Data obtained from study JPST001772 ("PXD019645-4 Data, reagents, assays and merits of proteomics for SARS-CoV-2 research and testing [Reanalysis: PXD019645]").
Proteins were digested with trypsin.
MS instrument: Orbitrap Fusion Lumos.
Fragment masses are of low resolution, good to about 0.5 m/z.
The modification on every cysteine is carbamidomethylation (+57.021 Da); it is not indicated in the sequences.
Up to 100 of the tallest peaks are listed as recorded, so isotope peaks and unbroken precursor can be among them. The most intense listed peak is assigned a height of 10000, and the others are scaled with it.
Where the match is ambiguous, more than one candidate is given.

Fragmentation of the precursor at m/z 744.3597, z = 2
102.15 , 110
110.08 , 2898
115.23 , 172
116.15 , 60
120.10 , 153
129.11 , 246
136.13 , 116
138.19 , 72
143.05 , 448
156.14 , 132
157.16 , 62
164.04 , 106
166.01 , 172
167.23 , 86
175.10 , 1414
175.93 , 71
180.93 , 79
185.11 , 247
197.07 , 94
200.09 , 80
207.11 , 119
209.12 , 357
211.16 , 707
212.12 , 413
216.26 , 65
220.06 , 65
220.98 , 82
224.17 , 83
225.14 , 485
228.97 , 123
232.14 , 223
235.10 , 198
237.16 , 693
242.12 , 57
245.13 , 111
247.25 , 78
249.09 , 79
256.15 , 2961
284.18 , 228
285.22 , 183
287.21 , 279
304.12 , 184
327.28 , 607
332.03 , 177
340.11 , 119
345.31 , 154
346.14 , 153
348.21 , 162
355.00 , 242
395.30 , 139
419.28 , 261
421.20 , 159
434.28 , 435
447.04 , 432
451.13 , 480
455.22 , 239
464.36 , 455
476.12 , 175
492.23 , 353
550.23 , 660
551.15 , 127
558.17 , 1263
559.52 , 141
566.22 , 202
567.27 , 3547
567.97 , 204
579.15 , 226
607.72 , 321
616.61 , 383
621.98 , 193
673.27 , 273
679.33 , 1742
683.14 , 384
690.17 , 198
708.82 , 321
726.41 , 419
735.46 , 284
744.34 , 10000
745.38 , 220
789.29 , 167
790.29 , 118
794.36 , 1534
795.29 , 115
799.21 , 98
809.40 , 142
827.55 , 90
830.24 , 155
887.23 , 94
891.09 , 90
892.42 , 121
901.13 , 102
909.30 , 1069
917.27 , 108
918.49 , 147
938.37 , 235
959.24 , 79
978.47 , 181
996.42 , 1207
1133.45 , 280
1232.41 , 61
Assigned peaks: [(175.10, "y1"), (304.12, "y2"), (451.13, "y3"), (550.23, "y4"), (679.33, "y5"), (794.36, "y6"), (909.30, "y7"), (455.22, "y7++"), (996.42, "y8"), (1133.45, "y9"), (567.27, "y9++"), (673.27, "y11++"), (708.82, "y12++"), (143.05, "b2"), (256.15, "b3"), (492.23, "b5"), (809.40, "b8"), (938.37, "b9"), (287.21, "y2-NH3"), (434.28, "y3-NH3"), (892.42, "y7-NH3"), (978.47, "y8-H2O"), (607.72, "y10-H2O++"), (327.28, "a4"), (464.36, "a5"), (735.46, "parent-H2O++"), (110.08, "H immonium"), (120.10, "F immonium"), (551.15, "y4 isotope"), (795.29, "y6 isotope")]
Assignment: AALVHSDDEVFER
Probability: 99%
Modified residues: none | Formula: C64H98N18O23 | Calculated monoisotopic mass: 1486.7052 Da | Precursor error: -0.3 ppm | Explained intensity: 49% | Backbone bonds with an ion: 12 of 12 | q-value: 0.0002 | Neutral mass: 1486.705 Da | Residues whose order the peaks leave open: none